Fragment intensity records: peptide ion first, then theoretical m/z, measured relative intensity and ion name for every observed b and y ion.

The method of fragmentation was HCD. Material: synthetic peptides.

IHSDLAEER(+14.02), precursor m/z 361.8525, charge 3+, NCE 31
189.135	320	y1
227.108	30	b4++
251.150	400	b2
318.177	669	y2
338.182	60	b3
447.220	999	y3
453.209	579	b4
485.733	40	y8++
518.257	220	y4
566.293	240	b5
637.330	20	b6

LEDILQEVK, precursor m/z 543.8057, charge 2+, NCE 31
147.113	60	y1
243.134	400	b2
246.181	90	y2
358.161	300	b3
375.224	80	y3
471.245	60	b4
487.264	10	y8++
503.282	150	y4
584.329	10	b5
616.366	350	y5
729.451	160	y6
844.477	999	y7
973.520	330	y8

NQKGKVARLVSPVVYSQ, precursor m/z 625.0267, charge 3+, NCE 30
147.076	559	y1
234.108	599	y2
243.109	90	b2
371.204	20	b3
397.172	110	y3
547.843	30	b10++
591.359	110	b11++
639.886	80	b12++
689.420	619	b13++
738.954	999	b14++
820.486	330	b15++
864.002	170	b16++
1094.679	30	b10
1181.711	10	b11
1377.833	20	b13

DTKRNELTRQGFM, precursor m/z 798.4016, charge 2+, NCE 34
557.802	125	b9++
723.876	125	b12++
740.888	999	y12++
744.363	62	b6
852.440	125	y7
1095.525	125	y9

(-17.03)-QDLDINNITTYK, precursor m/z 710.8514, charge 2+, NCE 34
147.113	370	y1
227.066	40	b2
310.176	410	y2
340.150	460	b3
411.224	500	y3
455.177	979	b4
512.271	719	y4
568.261	110	b5
625.356	210	y5
682.304	40	b6
739.398	350	y6
796.347	110	b7
853.441	999	y7
909.431	130	b8
966.525	340	y8
1081.552	180	y9

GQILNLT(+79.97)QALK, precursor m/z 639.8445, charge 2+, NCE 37
147.113	100	y1
186.087	999	b2
260.197	60	y2
299.171	230	b3
331.234	80	y3
412.255	10	b4
459.293	100	y4
867.434	60	y7
980.518	70	y8
1093.602	20	y9

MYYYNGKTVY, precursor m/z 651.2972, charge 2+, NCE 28
182.081	539	y1
281.150	80	y2
295.111	999	b2
458.174	360	b3
510.292	80	y4
511.226	50	b8++
567.314	220	y5
681.357	390	y6
844.420	639	y7
920.397	70	b7
1007.483	809	y8
1021.445	340	b8
1120.513	140	b9
1170.547	170	y9

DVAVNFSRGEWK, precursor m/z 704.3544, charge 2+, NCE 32
147.113	150	y1
215.103	749	b2
286.140	819	b3
333.192	320	y2
385.208	70	b4
499.251	10	b5
512.254	150	y8++
519.256	60	y4
561.788	250	y9++
597.307	450	y10++
646.320	40	b6
646.841	150	y11++
675.357	40	y5
762.389	190	y6
889.453	50	b8
909.458	300	y7
946.474	20	b9
1023.501	999	y8
1075.517	440	b10
1122.569	390	y9
1193.606	420	y10
1261.596	140	b11

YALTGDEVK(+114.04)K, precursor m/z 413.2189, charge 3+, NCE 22
147.113	130	y1
235.108	999	b2
244.663	40	y3++
309.184	20	y4++
348.192	150	b3
366.698	80	y5++
389.251	480	y2
395.209	130	y6++
445.733	699	y7++
449.239	100	b4
488.319	330	y3
502.275	769	y8++
506.261	60	b5
537.793	210	y9++
617.362	160	y4
621.288	140	b6
732.389	160	y5
750.330	90	b7
789.410	470	y6
890.458	320	y7

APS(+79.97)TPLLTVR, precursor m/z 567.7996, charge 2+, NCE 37
169.097	170	b2
175.119	200	y1
274.187	40	y2
336.096	50	b3
349.732	210	y6++
375.235	200	y3
488.319	320	y4
532.281	30	y9++
601.403	370	y5
698.456	999	y6
799.504	180	y7
966.502	40	y8

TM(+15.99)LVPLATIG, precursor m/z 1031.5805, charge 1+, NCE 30
189.123	50	y2
249.090	579	b2
361.208	40	y4
362.174	999	b3
461.243	290	b4
558.296	60	b5
571.345	559	y6
670.413	40	y7
742.417	50	b7
843.464	30	b8

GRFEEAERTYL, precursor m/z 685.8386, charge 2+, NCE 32
132.102	91	y1
214.130	409	b2
295.165	318	y2
488.236	681	b8++
490.241	500	b4
538.760	409	b9++
552.314	500	y4
619.283	590	b5
620.291	500	b10++
681.357	136	y5
690.321	227	b6
752.394	726	y6
819.363	545	b7
881.436	772	y7
1010.479	590	y8
1157.547	999	y9